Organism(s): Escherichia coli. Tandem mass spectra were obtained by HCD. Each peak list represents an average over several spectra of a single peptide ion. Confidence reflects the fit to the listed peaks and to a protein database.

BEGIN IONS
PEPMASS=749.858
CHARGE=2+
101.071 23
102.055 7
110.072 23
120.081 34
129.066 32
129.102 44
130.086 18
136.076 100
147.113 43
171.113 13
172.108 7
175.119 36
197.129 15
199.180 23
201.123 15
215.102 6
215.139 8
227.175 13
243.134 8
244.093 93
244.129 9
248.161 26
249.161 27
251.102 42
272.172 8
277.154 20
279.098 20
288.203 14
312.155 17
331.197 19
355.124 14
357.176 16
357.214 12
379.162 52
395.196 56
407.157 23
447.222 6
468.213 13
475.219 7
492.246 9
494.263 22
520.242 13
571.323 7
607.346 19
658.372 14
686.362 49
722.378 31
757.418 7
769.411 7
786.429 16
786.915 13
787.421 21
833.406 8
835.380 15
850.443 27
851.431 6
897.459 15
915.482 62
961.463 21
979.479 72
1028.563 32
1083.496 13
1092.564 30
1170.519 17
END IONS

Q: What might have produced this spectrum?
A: GADYLEQDLVM[Oxidation]TK, very high

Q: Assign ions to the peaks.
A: y1 = 147.113 | y2 = 248.161 | y3 = 395.196 | y4 = 494.263 | y5 = 607.346 | y6 = 722.378 | y7 = 850.443 | y8 = 979.479 | y9 = 1092.564 | b2 = 129.066 | b3 = 244.093 | b4 = 407.157 | b5 = 520.242 | y1-18 = 129.102 | y1-17 = 130.086 | y3-64 = 331.197 | y6-64 = 658.372 | y7-64 = 786.429 | y7-17 = 833.406 | y8-64 = 915.482 | y8-18 = 961.463 | y9-64 = 1028.563 | a2 = 101.071 | a4 = 379.162 | a5 = 492.246 | int. LE-28 = 215.139 | int. LE = 243.134 | int. YL-28 = 249.161 | int. DY-28 = 251.102 | int. YL = 277.154 | int. DY = 279.098 | int. QDL = 357.176 | int. DLVM[Oxidation] = 475.219 | imm(E) = 102.055 | imm(Y) = 136.076